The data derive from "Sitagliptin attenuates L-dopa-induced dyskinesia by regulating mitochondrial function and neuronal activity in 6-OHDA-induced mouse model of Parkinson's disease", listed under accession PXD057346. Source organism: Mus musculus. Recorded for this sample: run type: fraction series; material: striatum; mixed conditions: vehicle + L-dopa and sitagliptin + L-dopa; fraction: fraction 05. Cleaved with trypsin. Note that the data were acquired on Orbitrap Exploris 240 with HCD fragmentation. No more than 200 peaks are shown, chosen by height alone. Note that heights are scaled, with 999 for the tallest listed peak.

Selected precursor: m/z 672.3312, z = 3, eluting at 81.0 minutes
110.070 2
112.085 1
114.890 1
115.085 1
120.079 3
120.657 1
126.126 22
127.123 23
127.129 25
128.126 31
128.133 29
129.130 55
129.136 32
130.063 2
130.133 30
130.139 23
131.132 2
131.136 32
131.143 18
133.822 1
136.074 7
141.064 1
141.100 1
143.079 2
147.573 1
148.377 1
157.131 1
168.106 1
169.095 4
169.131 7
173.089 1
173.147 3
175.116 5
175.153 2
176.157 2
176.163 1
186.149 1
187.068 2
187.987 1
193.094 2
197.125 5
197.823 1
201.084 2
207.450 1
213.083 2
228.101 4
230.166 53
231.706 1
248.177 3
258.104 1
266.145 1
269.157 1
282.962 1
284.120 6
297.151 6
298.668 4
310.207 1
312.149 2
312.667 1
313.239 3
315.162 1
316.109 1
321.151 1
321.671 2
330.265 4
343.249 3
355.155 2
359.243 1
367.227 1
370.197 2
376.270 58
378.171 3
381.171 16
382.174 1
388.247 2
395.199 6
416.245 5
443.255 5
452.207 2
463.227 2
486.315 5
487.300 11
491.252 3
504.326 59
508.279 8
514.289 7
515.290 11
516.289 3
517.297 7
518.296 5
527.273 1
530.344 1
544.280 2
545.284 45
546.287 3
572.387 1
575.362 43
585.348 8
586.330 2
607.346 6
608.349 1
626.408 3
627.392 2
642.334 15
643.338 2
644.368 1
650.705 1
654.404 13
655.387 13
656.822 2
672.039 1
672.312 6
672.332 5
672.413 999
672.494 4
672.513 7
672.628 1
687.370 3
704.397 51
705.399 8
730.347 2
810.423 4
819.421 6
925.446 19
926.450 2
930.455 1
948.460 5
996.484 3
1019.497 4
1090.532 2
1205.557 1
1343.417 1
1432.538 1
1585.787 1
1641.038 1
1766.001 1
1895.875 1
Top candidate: [TMT6plex]-WEPPADAAEDPVLGYR
Estimated confidence: 0.99
Mods: a TMT 6/10/11-plex tag on the N-terminus | Formula: C89[13C]4H136N21[15N]O28 | Theoretical neutral mass: 2013.9999 Da | Precursor error: -13.9 ppm | Explained intensity: 32% | Bonds covered: 13 of 15 | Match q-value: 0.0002 | Protein's organism: Mus musculus | Observed mass: 2013.972 Da | Order not shown by the fragments: P4-A5, G14-Y15
Ions assigned: 112.085: immonium R-NH3 | 126.126: reporter ion | 127.123: reporter ion | 127.129: reporter ion | 128.126: reporter ion | 128.133: reporter ion | 129.130: reporter ion | 129.136: reporter ion | 130.133: reporter ion | 130.139: reporter ion | 131.132: reporter ion | 131.136: reporter ion | 131.143: reporter ion | 136.074: immonium Y | 175.116: y1 | 230.166: cleaved tag | 258.104: int(ADA) | 266.145: int(PPA) | 284.120: int(PAD) | 310.207: int(PVL) | 312.149: int(DPV) | 316.109: int(AED) | 321.151: y2-NH3 | 355.155: int(PADA) | 367.227: int(PVLG) | 378.171: y3-NH3 | 381.171: int(PPAD) | 382.174: int(PPAD) isotope | 388.247: a1 | 395.199: y3 | 416.245: b1 | 452.207: int(PPADA) | 491.252: y4-NH3 | 508.279: y4 | 527.273: b2-H2O | 545.284: b2 | 546.287: b2 isotope | 607.346: y5 | 608.349: y5 isotope | 642.334: b3 | 643.338: b3 isotope | 672.332: prec³⁺ | 687.370: y6-NH3 | 704.397: y6 | 705.399: y6 isotope | 810.423: b5 | 819.421: y7 | 925.446: b6 | 926.450: b6 isotope | 930.455: y8-H2O | 948.460: y8 | 996.484: b7 | 1019.497: y9 | 1090.532: y10 | 1205.557: y11